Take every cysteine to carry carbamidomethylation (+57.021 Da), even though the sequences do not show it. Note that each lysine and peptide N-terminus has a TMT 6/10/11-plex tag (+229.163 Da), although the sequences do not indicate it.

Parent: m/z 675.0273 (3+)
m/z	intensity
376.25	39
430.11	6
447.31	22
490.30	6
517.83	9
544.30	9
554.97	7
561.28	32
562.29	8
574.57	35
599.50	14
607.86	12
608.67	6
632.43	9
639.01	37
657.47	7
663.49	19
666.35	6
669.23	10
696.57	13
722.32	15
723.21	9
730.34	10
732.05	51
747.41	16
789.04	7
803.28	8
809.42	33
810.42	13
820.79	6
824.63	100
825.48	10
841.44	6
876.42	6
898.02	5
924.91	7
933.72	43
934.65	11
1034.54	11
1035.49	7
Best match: SIEYSPQLEDANAK - 99%
PTMs: only the fixed ones; Elemental formula: C83[13C]8H145N19[15N]2O30; Error: -3.7 ppm; Intensity explained: 73%; Protein: Heparan sulfate proteoglycan 2 (Hspg2, F1LTJ5); Location: 93-106; Measured neutral mass: 2022.060 Da; Order not fixed by the main ion series: S1-Y4, P6-Q7
Assignments:
m/z 376.25: y1
m/z 447.31: y2
m/z 517.83: b7²⁺
m/z 544.30: y3-NH3
m/z 561.28: y3
m/z 562.29: y3 isotope
m/z 574.57: b8²⁺
m/z 607.86: y9²⁺
m/z 632.43: y4
m/z 639.01: b9²⁺
m/z 669.23: parent-H2O³⁺
m/z 696.57: b10²⁺
m/z 722.32: b4
m/z 730.34: y5-NH3
m/z 732.05: b11²⁺
m/z 747.41: y5
m/z 809.42: b5
m/z 810.42: b5 isotope
m/z 824.63: b13²⁺
m/z 876.42: y6
m/z 1034.54: b7
m/z 1035.49: b7 isotope

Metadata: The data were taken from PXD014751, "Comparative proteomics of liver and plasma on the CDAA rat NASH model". The origin of the sample is Rattus norvegicus. Experimental condition: strain: Han Wistar (RjHan:WI); time: 12 weeks on diet; diet: CDAA and CSAA animals mixed in one TMT plex. The digesting enzyme was trypsin. Peptides were fragmented with CID and the spectra were recorded on Orbitrap Fusion Lumos. Fragment tolerance: 0.5 m/z.